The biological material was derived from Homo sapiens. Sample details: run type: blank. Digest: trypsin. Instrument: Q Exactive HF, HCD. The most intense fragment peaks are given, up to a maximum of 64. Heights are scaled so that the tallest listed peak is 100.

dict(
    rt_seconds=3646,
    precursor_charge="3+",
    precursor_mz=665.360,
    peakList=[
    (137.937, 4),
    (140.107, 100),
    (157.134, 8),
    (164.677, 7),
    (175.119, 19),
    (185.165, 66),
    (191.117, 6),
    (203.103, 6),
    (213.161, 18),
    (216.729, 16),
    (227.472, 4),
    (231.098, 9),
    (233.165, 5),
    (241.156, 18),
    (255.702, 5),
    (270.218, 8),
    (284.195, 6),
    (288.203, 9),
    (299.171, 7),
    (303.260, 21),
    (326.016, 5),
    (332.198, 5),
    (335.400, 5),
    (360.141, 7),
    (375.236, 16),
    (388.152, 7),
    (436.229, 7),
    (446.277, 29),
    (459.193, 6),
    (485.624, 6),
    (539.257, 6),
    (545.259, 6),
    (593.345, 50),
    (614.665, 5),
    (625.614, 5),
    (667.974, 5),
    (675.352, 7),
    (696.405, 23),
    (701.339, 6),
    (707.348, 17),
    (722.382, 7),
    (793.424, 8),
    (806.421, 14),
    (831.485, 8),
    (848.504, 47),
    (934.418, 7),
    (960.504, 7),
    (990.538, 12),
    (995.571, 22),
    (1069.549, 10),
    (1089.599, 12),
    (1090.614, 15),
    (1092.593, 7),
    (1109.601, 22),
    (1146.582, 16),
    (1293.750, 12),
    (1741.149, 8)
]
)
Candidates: {"VITEEEK[Propionyl]NFK[Propionyl]AFASLR": 0.90}
Modified residues: propionylation on K7 and propionylation on K10
Theoretical neutral mass: 1993.0520 Da
Bond coverage: 10 of 15
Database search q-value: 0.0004
Protein match: Large ribosomal subunit protein eL13 (RPL13, P26373)
Residues: 168-183
Organism: Homo sapiens
Order not fixed by the main ion series: V1-I2, T3-E6, K10-A11
Peak annotations:
175.119,y1
288.203,y2
375.236,y3
446.277,y4
593.345,y5
848.504,y7
995.571,y8
1109.601,y9
1293.750,y10
213.161,b2
701.339,b6
1146.582,b9
831.485,y7-17
1092.593,y9-17
185.165,a2
203.103,int(TE-28)
231.098,int(TE)
299.171,int(K[Propionyl]N)
332.198,int(FK[Propionyl])
360.141,int(TEE)